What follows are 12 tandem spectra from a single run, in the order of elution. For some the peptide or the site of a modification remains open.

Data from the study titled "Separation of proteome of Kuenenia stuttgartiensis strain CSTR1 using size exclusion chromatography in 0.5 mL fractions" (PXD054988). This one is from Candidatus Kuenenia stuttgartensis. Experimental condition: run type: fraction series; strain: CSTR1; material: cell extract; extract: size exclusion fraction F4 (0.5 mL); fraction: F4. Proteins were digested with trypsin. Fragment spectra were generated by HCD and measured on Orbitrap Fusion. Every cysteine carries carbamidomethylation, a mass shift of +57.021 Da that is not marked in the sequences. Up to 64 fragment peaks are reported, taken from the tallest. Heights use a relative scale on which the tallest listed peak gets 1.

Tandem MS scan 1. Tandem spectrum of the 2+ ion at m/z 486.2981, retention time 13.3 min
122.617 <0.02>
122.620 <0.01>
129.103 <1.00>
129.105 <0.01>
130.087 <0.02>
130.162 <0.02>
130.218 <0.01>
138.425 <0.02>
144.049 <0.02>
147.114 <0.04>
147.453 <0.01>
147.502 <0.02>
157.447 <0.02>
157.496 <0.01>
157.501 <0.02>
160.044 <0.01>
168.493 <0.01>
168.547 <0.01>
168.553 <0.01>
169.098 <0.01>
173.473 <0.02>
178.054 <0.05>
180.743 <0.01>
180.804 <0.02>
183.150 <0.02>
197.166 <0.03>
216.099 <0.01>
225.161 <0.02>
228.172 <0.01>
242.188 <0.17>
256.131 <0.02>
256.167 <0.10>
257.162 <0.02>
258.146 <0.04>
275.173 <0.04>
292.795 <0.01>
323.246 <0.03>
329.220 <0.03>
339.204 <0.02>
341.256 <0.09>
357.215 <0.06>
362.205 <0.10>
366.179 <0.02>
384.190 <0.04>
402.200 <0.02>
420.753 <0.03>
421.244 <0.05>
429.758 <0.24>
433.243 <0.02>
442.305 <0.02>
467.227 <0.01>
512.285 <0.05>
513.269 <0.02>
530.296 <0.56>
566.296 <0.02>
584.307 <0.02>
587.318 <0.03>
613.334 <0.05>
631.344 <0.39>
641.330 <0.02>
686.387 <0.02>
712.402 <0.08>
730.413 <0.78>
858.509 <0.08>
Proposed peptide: IKVTPASQK (99%)
Calculated monoisotopic mass: 970.5811 Da
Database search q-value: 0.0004
Stretches of unproven order: none
Marked peaks: {"y1-H2O": 129.103, "y1-NH3": 130.087, "y1": 147.114, "internal PA": 169.098, "internal SQ": 216.099, "b2-NH3": 225.161, "internal KV": 228.172, "b2": 242.188, "internal PAS": 256.131, "y2-H2O": 257.162, "y2-NH3": 258.146, "y2": 275.173, "b3-H2O": 323.246, "internal KVT": 329.220, "b3": 341.256, "y3": 362.205, "internal PASQ": 384.190, "y8-H2O++": 420.753, "y8-NH3++": 421.244, "y8++": 429.758, "y4": 433.243, "b4": 442.305, "y5-H2O": 512.285, "y5-NH3": 513.269, "y5": 530.296, "y6-H2O": 613.334, "y6": 631.344, "y7-H2O": 712.402, "y7": 730.413, "y8": 858.509}

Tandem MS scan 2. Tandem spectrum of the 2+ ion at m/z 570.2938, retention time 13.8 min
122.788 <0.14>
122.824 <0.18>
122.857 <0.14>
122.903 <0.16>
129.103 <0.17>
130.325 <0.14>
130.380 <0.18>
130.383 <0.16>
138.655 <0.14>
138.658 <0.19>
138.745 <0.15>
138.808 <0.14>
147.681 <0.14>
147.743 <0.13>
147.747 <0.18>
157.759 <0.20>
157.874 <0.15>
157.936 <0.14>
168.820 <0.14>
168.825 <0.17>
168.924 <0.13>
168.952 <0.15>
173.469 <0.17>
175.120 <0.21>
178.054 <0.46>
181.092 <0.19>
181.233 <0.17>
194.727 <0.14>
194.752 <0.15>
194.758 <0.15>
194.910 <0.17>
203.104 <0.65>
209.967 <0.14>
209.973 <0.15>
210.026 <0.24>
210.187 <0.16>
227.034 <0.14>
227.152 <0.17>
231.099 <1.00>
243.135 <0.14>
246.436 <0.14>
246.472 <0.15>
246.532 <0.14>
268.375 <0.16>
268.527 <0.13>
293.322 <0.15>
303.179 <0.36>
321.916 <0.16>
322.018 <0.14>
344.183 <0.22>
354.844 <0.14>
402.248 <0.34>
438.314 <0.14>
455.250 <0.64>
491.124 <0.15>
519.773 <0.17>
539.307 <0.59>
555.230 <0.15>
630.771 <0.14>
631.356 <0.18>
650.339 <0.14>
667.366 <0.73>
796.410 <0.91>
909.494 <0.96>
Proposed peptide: TELEQHVQR (99%)
Calculated monoisotopic mass: 1138.5731 Da
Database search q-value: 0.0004
Stretches of unproven order: none
Marked peaks: {"y1": 175.120, "a2": 203.104, "b2": 231.099, "internal EL": 243.135, "y2": 303.179, "b3": 344.183, "y3": 402.248, "y7++": 455.250, "y8++": 519.773, "y4": 539.307, "y5-NH3": 650.339, "y5": 667.366, "y6": 796.410, "y7": 909.494}

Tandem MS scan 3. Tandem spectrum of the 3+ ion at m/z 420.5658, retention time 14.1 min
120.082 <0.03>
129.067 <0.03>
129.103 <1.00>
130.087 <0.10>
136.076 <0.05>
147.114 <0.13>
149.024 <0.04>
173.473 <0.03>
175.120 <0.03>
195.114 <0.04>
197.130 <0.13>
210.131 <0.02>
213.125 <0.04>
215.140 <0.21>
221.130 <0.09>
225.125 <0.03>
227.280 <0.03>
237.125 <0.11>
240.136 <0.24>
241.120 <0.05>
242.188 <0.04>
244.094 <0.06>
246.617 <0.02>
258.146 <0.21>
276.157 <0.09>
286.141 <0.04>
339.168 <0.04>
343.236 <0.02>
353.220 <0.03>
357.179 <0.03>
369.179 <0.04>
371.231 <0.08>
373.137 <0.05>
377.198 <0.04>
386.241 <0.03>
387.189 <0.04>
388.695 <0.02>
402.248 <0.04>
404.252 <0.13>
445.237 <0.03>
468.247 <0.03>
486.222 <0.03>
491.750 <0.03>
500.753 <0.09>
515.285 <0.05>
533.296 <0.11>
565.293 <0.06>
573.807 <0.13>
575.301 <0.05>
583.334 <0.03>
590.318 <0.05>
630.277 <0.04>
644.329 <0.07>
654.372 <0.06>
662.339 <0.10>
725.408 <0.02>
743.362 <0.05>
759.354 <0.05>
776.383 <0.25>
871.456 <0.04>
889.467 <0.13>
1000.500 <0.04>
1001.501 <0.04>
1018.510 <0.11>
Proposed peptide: IKEINEEKEK (99%)
Calculated monoisotopic mass: 1258.6769 Da
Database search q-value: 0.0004
Stretches of unproven order: none
Marked peaks: {"y1-H2O": 129.103, "y1-NH3": 130.087, "y1": 147.114, "b2": 242.188, "internal NE": 244.094, "y2-H2O": 258.146, "y2": 276.157, "internal EIN-H2O": 339.168, "a3": 343.236, "b3-H2O": 353.220, "internal EIN": 357.179, "internal EEK-H2O": 369.179, "b3": 371.231, "internal NEE": 373.137, "y3-H2O": 386.241, "internal EEK": 387.189, "y6++": 388.695, "y3": 404.252, "y7++": 445.237, "internal EINE": 486.222, "y8-H2O++": 500.753, "y4-H2O": 515.285, "y4": 533.296, "y9-NH3++": 565.293, "y9++": 573.807, "y5-H2O": 644.329, "y5": 662.339, "y6-NH3": 759.354, "y6": 776.383, "y7-H2O": 871.456, "y7": 889.467, "y8-H2O": 1000.500, "y8-H2O isotope": 1001.501, "y8": 1018.510}

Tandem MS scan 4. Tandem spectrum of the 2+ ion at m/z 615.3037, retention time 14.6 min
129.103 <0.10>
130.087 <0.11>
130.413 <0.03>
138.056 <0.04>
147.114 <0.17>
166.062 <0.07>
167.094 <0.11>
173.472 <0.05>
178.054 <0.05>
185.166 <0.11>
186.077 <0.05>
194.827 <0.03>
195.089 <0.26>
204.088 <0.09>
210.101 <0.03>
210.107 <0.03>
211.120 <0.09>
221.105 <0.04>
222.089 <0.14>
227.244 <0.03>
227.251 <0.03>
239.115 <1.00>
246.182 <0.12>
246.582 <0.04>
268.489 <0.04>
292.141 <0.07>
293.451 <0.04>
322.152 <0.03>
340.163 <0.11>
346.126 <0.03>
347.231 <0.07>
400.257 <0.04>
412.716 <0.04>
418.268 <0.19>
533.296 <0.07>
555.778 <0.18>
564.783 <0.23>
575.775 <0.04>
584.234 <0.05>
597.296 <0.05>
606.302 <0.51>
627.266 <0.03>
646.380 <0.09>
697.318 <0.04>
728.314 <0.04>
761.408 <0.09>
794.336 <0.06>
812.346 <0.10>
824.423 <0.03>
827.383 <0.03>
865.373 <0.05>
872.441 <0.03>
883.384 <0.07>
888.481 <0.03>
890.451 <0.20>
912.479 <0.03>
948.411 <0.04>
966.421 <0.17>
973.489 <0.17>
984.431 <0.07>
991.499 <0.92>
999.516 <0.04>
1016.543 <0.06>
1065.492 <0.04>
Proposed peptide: THTEDIDATVK (99%)
Calculated monoisotopic mass: 1228.5935 Da
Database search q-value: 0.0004
Stretches of unproven order: none
Marked peaks: {"y1-H2O": 129.103, "y1-NH3": 130.087, "y1": 147.114, "a2": 211.120, "b2-H2O": 221.105, "b2": 239.115, "y2": 246.182, "b3-H2O": 322.152, "b3": 340.163, "internal TED": 346.126, "y3": 347.231, "y4-H2O": 400.257, "y4": 418.268, "y5": 533.296, "y10-H2O++": 555.778, "y10++": 564.783, "b5": 584.234, "parent-H2O++": 606.302, "y6": 646.380, "b6": 697.318, "y7": 761.408, "b7-H2O": 794.336, "b7": 812.346, "b8-H2O": 865.373, "y8-H2O": 872.441, "b8": 883.384, "y8": 890.451, "b9-H2O": 966.421, "y9-H2O": 973.489, "b9": 984.431, "y9": 991.499, "b10-H2O": 1065.492}

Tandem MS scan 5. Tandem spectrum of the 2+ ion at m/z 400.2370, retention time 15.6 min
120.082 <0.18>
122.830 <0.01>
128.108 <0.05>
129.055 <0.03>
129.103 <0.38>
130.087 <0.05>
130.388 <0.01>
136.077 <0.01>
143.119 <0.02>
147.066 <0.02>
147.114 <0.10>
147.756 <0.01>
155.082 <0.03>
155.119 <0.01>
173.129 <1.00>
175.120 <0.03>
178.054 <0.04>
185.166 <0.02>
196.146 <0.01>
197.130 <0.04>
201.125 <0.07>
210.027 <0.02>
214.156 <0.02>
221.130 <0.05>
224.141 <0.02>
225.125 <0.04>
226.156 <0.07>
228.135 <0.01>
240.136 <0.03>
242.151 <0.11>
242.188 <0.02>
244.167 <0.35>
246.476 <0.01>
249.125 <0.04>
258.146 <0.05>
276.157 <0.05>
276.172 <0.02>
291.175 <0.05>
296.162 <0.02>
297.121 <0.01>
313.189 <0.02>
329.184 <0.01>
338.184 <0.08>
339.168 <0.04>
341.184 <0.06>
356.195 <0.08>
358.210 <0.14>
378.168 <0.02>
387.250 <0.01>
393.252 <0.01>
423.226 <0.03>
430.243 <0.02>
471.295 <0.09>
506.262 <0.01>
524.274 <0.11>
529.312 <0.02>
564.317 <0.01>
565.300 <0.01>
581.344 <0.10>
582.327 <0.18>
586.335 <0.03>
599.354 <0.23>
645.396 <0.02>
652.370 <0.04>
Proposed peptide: SIQLNPK (98%)
Calculated monoisotopic mass: 798.4600 Da
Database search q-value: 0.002
Stretches of unproven order: S1-I2
Marked peaks: {"y1-H2O": 129.103, "y1-NH3": 130.087, "y1": 147.114, "a2": 173.129, "b2": 201.125, "internal IQ-CO": 214.156, "y2-H2O": 226.156, "internal LN": 228.135, "internal IQ": 242.151, "y2": 244.167, "b3": 329.184, "y3-NH3": 341.184, "internal QLN": 356.195, "y3": 358.210, "y4": 471.295, "y5-NH3": 582.327, "y5": 599.354}

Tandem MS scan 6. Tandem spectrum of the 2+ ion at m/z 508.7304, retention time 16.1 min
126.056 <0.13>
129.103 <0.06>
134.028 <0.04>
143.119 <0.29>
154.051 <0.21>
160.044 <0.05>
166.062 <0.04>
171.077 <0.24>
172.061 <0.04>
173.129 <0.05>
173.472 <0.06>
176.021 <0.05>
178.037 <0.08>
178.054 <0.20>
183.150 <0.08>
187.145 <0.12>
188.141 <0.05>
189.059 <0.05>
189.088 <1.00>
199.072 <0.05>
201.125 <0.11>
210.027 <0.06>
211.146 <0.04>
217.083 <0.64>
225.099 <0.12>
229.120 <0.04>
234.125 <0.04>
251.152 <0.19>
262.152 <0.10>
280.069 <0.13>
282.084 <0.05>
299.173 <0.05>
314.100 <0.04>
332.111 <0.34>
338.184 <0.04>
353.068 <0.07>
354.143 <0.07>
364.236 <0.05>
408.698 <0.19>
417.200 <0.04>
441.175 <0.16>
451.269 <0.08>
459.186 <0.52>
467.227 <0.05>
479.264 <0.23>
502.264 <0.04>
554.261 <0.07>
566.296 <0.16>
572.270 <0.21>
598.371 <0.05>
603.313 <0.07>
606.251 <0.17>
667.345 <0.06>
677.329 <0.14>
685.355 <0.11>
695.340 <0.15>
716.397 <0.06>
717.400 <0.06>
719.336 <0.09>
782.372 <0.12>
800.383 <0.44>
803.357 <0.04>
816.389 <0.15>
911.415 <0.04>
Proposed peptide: SEDIIHSES (99%)
Calculated monoisotopic mass: 1015.4458 Da
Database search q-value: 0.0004
Stretches of unproven order: S1-E2
Marked peaks: {"a2": 189.088, "b2-H2O": 199.072, "internal DI-CO": 201.125, "b2": 217.083, "internal HS": 225.099, "internal DI": 229.120, "internal IH": 251.152, "b3-H2O": 314.100, "b3": 332.111, "internal IHS": 338.184, "internal HSE": 354.143, "internal IIH": 364.236, "y4-H2O": 441.175, "internal IIHS": 451.269, "y4": 459.186, "internal IHSE": 467.227, "internal DIIH": 479.264, "y5-H2O": 554.261, "y5": 572.270, "y6-H2O": 667.345, "b6-H2O": 677.329, "y6": 685.355, "b6": 695.340, "b7": 782.372, "y7": 800.383, "b8": 911.415}

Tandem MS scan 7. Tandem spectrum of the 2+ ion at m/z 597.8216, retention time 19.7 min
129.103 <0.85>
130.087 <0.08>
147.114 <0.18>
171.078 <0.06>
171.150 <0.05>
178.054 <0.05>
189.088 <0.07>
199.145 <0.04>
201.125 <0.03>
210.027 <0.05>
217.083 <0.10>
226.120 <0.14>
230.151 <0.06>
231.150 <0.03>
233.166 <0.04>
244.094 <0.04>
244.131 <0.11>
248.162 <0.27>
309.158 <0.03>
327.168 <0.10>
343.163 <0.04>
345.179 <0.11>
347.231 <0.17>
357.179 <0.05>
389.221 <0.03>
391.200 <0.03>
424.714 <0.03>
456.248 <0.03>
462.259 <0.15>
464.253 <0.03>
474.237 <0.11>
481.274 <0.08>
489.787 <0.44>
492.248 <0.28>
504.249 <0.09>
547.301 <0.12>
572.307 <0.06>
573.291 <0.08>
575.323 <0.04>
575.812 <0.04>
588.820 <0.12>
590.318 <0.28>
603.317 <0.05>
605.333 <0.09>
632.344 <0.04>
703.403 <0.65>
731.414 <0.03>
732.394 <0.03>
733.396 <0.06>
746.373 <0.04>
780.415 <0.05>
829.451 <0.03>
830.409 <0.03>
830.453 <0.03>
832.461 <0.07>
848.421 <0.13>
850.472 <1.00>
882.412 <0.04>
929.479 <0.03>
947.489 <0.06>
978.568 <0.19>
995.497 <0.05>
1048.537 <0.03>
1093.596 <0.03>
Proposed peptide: TDKFIQDVTK (99%)
Calculated monoisotopic mass: 1193.6292 Da
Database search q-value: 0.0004
Stretches of unproven order: none
Marked peaks: {"y1-H2O": 129.103, "y1-NH3": 130.087, "y1": 147.114, "a2": 189.088, "internal VT": 201.125, "b2": 217.083, "y2-H2O": 230.151, "internal QD": 244.094, "internal DK": 244.131, "y2": 248.162, "b3-H2O": 327.168, "internal QDV": 343.163, "b3": 345.179, "y3": 347.231, "internal IQD": 357.179, "internal FIQ": 389.221, "internal DKF": 391.200, "b7++": 424.714, "internal IQDV": 456.248, "y4": 462.259, "a4": 464.253, "b4-H2O": 474.237, "y8-NH3++": 481.274, "y8++": 489.787, "b4": 492.248, "internal FIQD": 504.249, "y9++": 547.301, "y5-H2O": 572.307, "y5-NH3": 573.291, "parent-H2O++": 588.820, "y5": 590.318, "b5": 605.333, "y6": 703.403, "b6": 733.396, "b7-H2O": 830.409, "y7-H2O": 832.461, "b7": 848.421, "y7": 850.472, "b8-H2O": 929.479, "b8": 947.489, "y8": 978.568, "b9": 1048.537, "y9": 1093.596}

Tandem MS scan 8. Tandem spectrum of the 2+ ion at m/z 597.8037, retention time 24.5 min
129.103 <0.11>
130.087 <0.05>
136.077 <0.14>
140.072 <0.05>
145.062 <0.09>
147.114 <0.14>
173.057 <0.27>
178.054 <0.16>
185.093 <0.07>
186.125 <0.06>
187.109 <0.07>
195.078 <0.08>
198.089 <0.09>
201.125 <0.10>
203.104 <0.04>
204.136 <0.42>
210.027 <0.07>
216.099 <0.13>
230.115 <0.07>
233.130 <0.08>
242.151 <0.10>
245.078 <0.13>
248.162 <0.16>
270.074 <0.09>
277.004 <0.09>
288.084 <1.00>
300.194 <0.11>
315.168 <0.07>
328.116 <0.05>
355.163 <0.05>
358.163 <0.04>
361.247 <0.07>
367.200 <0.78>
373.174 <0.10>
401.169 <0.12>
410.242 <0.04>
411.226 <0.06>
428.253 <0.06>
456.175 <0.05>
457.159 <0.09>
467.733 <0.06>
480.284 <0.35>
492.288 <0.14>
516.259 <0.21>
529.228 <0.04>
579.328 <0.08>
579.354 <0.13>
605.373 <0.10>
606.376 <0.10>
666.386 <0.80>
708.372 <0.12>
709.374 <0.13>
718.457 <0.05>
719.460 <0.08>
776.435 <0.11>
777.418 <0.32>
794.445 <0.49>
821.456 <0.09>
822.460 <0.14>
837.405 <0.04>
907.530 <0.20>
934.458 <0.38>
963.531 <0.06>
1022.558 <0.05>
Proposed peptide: DGDLQSVIYGK (99%)
Calculated monoisotopic mass: 1193.5928 Da
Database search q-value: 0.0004
Stretches of unproven order: D1-G2
Marked peaks: {"y1-H2O": 129.103, "y1-NH3": 130.087, "Y immonium": 136.077, "a2": 145.062, "y1": 147.114, "b2": 173.057, "y2-H2O": 186.125, "y2-NH3": 187.109, "internal QS-H2O": 198.089, "y2": 204.136, "internal QS": 216.099, "internal LQ": 242.151, "b3-H2O": 270.074, "b3": 288.084, "internal SVI": 300.194, "internal QSV": 315.168, "y3": 367.200, "a4": 373.174, "b4": 401.169, "internal LQSV": 428.253, "y4": 480.284, "b5": 529.228, "y5": 579.354, "y6": 666.386, "y7-H2O": 776.435, "y7-NH3": 777.418, "y7": 794.445, "y8": 907.530, "y9": 1022.558}
Likely co-fragmented peptide: ETDELIMITK [z=2] - y2 248.162, y3 361.247, y4 492.288, y5 605.373, y6 718.457

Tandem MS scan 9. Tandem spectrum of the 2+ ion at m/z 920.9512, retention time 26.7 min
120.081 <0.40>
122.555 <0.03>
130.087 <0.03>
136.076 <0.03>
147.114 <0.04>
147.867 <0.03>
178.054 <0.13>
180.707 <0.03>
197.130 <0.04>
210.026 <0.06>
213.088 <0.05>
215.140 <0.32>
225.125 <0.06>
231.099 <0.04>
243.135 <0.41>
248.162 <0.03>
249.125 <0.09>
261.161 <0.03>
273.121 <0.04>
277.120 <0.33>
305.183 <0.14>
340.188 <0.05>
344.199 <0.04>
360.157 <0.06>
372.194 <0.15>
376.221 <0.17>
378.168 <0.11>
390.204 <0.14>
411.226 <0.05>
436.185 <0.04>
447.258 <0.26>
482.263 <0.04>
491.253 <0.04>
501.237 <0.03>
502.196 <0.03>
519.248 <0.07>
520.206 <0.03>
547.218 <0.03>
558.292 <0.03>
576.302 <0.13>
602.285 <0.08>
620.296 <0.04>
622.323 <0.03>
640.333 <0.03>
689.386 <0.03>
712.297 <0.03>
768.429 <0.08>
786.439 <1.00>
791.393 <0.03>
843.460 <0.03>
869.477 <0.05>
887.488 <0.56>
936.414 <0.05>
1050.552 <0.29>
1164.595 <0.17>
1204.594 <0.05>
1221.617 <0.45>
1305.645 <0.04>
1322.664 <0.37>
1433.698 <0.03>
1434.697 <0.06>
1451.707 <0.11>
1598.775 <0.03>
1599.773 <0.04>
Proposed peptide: ELFETGNYTPLEAAGTK (99%)
Calculated monoisotopic mass: 1839.8891 Da
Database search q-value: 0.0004
Stretches of unproven order: E1-L2
Marked peaks: {"F immonium": 120.081, "y1-NH3": 130.087, "Y immonium": 136.076, "y1": 147.114, "internal ET-H2O": 213.088, "a2": 215.140, "b2-H2O": 225.125, "internal ET": 231.099, "b2": 243.135, "y2": 248.162, "internal FE-CO": 249.125, "internal LF": 261.161, "internal TGN": 273.121, "internal FE": 277.120, "y3": 305.183, "internal PLE": 340.188, "internal FET-H2O": 360.157, "b3-H2O": 372.194, "y4": 376.221, "internal FET": 378.168, "b3": 390.204, "internal PLEA": 411.226, "internal TGNY": 436.185, "y5": 447.258, "internal PLEAA": 482.263, "a4": 491.253, "b4-H2O": 501.237, "b4": 519.248, "y6-H2O": 558.292, "y6": 576.302, "b5-H2O": 602.285, "b5": 620.296, "y7": 689.386, "y8-H2O": 768.429, "y8": 786.439, "y9-H2O": 869.477, "y9": 887.488, "b8-H2O": 936.414, "y10": 1050.552, "y11": 1164.595, "y12-NH3": 1204.594, "y12": 1221.617, "y13-NH3": 1305.645, "y13": 1322.664, "y14-H2O": 1433.698, "y14": 1451.707, "y15": 1598.775, "y15 isotope": 1599.773}

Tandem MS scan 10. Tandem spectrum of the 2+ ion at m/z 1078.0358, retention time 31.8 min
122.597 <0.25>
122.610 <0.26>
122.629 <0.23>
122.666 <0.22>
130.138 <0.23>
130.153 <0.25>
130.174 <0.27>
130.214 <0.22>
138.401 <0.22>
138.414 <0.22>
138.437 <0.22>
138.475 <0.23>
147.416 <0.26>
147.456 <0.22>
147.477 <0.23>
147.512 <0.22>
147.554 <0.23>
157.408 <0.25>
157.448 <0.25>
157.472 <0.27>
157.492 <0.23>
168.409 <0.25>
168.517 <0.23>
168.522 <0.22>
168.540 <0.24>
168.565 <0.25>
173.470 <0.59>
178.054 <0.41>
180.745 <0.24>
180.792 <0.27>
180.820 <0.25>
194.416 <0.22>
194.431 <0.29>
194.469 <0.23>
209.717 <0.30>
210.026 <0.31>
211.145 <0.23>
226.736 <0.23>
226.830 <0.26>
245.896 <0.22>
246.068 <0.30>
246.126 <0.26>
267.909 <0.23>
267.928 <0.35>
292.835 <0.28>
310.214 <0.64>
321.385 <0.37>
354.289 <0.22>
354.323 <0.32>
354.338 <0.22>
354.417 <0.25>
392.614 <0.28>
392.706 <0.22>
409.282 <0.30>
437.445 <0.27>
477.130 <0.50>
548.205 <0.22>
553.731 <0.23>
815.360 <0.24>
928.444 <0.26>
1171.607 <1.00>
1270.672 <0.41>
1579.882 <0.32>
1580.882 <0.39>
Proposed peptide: MDDDVPLVVPEVNPYDIPK (60%)
Marked peaks: {"b4": 477.130, "y10": 1171.607, "y11": 1270.672, "y14": 1579.882, "y14 isotope": 1580.882}

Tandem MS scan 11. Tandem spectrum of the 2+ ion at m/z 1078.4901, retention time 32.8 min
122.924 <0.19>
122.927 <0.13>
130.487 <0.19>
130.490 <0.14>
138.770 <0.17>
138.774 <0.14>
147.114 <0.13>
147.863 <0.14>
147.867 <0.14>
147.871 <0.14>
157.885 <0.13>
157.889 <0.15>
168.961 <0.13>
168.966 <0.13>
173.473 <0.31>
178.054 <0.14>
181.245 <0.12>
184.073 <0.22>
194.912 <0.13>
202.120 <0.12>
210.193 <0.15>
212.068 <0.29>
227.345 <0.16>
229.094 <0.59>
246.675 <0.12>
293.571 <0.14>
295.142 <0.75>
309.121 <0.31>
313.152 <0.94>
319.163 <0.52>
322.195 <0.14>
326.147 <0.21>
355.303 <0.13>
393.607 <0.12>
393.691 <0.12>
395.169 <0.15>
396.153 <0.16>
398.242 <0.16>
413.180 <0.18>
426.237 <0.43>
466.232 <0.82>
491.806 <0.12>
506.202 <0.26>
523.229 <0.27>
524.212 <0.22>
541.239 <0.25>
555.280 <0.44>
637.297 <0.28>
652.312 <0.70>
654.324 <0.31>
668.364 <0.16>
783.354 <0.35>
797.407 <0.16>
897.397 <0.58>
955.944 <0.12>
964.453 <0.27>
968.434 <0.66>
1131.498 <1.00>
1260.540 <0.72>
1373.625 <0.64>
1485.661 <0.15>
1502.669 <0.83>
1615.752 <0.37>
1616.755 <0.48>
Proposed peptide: NNPSQIELEYANMWFGDK (99%)
Calculated monoisotopic mass: 2154.9681 Da
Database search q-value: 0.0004
Stretches of unproven order: E7-L8, N12-M13, G16-D17
Marked peaks: {"y1": 147.114, "b2-NH3": 212.068, "b2": 229.094, "internal PSQ-H2O": 295.142, "b3-NH3": 309.121, "internal PSQ": 313.152, "y3": 319.163, "b3": 326.147, "b4-H2O": 395.169, "b4-NH3": 396.153, "b4": 413.180, "internal PSQI": 426.237, "y4": 466.232, "internal WFGD": 506.202, "b5-H2O": 523.229, "b5-NH3": 524.212, "b5": 541.239, "internal PSQIE": 555.280, "b6-NH3": 637.297, "y5": 652.312, "b6": 654.324, "internal PSQIEL": 668.364, "y7": 897.397, "y16-NH3++": 955.944, "y16++": 964.453, "y8": 968.434, "y9": 1131.498, "y10": 1260.540, "y12": 1502.669, "y13": 1615.752, "y13 isotope": 1616.755}

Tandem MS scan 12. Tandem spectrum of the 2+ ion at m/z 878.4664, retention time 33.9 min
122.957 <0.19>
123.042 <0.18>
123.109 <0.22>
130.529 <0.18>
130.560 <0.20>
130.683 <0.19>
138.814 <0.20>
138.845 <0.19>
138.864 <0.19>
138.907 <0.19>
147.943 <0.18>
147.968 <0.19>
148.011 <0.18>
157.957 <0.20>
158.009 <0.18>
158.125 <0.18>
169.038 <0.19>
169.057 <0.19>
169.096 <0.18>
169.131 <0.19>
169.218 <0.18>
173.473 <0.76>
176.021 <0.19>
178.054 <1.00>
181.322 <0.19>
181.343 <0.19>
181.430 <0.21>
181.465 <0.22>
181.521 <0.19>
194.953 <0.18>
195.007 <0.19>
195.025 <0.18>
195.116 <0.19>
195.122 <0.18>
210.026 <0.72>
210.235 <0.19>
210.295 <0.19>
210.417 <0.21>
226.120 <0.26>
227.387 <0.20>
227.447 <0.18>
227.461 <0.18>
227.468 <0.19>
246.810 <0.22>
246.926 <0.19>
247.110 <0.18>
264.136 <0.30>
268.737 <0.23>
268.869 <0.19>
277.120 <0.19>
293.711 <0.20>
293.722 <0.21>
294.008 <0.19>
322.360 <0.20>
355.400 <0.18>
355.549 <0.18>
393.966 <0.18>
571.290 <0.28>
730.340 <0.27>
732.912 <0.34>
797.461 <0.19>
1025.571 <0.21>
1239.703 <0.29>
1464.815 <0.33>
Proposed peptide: QYPQTLDILIGYGFK (90%)
Calculated monoisotopic mass: 1754.9243 Da
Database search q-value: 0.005
Stretches of unproven order: Q1-Y2, P3-Q4, T5-L6, D7-I8, G11-K15
Marked peaks: {"a2": 264.136, "y5": 571.290, "y13++": 732.912, "y7": 797.461, "y9": 1025.571, "y11": 1239.703, "y13": 1464.815}